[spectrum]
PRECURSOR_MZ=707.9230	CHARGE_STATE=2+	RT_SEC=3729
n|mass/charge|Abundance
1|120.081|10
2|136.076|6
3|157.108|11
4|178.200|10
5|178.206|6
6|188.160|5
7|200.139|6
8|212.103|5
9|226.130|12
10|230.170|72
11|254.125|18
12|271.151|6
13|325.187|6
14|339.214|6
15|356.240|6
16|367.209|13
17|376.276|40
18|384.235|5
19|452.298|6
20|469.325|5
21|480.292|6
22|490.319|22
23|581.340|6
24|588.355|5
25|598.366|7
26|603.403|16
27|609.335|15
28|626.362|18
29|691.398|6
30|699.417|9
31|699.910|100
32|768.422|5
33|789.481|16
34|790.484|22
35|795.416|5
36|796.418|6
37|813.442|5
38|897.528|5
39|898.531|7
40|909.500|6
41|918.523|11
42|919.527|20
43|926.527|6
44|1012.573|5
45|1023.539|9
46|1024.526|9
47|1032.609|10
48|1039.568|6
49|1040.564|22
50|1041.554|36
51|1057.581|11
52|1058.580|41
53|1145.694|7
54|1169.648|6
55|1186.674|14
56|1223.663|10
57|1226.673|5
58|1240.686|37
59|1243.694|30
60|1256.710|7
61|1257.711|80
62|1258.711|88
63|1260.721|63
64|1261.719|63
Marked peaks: y1 at 376.276 | y2 at 490.319 | y3 at 603.403 | y4 at 789.481 | y5 at 918.523 | b2 at 271.151 | b3 at 384.235 | b5 at 626.362 | b8 at 1039.568 | b2-NH3 at 254.125 | b3-NH3 at 367.209 | b4-NH3 at 480.292 | b5-NH3 at 609.335 | b6-NH3 at 795.416 | a3 at 356.240 | a5 at 598.366 | whole tag at 230.170
Shortlist:
1. RNLIEWLNK[+229.1629], 99%
Mods: a TMT 6/10/11-plex tag on K9
Molecular formula: C62[13C]4H108N17[15N]O16
Calculated monoisotopic mass: 1413.8295 Da
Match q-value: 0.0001
Protein: Carboxymethylenebutenolidase homolog (Cmbl, Q8R1G2)
Taxon: Mus musculus

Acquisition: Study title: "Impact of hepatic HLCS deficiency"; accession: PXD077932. Sample source (organism): Mus musculus. The proteins underwent trypsin digestion. Mass spectrometer Orbitrap Fusion Lumos, fragmentation HCD.